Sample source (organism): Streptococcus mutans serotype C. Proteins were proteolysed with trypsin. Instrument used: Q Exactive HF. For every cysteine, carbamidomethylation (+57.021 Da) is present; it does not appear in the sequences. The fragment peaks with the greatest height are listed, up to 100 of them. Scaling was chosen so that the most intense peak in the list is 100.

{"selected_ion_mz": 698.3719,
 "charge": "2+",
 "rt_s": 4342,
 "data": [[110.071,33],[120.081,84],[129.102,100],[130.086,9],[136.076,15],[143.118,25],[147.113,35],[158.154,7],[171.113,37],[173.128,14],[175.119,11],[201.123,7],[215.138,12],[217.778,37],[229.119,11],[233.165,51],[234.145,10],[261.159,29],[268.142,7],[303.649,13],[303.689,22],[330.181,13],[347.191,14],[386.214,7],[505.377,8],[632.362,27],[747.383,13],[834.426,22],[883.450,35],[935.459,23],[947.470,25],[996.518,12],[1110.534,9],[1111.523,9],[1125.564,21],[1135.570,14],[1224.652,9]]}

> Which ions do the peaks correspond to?
y1 at 147.113, y3 at 347.191, y6 at 632.362, y7 at 747.383, y8 at 834.426, y9 at 935.459, y11 at 1135.570, b2 at 261.159, y1-H2O at 129.102, y1-NH3 at 130.086, b3-H2O at 330.181, a2 at 233.165, int SL-CO at 173.128, int SL at 201.123, int LT at 215.138, imm F at 120.081

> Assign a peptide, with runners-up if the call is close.
LFSLTSN[Deamidated]TAIAEK
Confidence in the match: 98%

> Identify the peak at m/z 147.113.
It is y1 at m/z 147.113: the last residue (K), charge 1+.

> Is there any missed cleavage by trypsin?
None.

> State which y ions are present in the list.
y1, y3, y6, y7, y8, y9 and y11.